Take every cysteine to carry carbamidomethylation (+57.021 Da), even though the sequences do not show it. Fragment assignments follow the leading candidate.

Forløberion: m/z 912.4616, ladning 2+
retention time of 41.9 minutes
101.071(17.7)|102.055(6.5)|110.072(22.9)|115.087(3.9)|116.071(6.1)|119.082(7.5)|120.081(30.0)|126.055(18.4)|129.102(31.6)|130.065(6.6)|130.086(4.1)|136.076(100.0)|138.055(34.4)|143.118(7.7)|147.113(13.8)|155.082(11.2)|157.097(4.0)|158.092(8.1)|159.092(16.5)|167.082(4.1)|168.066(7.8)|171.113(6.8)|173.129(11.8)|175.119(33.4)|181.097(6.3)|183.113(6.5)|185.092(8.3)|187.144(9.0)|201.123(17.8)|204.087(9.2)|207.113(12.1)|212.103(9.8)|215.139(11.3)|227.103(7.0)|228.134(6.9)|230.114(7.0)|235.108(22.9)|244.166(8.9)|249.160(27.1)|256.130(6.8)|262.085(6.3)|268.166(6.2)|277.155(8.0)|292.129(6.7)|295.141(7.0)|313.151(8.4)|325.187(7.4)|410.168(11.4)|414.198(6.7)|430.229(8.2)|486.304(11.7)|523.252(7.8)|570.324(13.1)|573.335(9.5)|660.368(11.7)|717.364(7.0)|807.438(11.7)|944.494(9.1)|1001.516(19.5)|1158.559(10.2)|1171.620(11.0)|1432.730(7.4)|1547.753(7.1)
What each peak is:
175.12 → y1 +R
486.30 → y4 +PLT
573.34 → y5 +S
660.37 → y6 +S
807.44 → y7 +F
944.49 → y8 +H
1001.52 → y9 +G
1171.62 → y11 +GL
1432.73 → y14 +GGF
1547.75 → y15 +D
277.16 → b2 +YI
158.09 → y1-NH3
249.16 → a2
143.12 → GL-CO internal
157.10 → SP-CO internal
167.08 → SP-H2O internal
171.11 → GL internal
185.09 → SP internal
187.14 → LT-CO internal
207.11 → FS-CO internal
215.14 → LT internal
228.13 → GLG internal
235.11 → FS internal
110.07 → Imm-H
120.08 → Imm-F
136.08 → Imm-Y
Top candidate: YIDGGFGLGHFSSPLTR
Match probability: 99%
Could also be: n/a
Mods: none; Chemical formula: C84H122N22O24; Precursor mass error: +4.6 ppm; Source protein: Amine oxidase (G6PC1, F7DLT3); Location: 383-399; Neutral mass: 1822.909 Da; Order taken from the database: Y1-I2, G4-F6, G7-L8, P14-T16

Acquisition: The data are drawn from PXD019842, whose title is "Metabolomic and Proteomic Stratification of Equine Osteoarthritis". The analysed material came from Equus caballus. Conditions of this sample: material: synovial fluid; extract: native (no depletion). The digest was prepared with trypsin. Mass spectrometer: Q Exactive.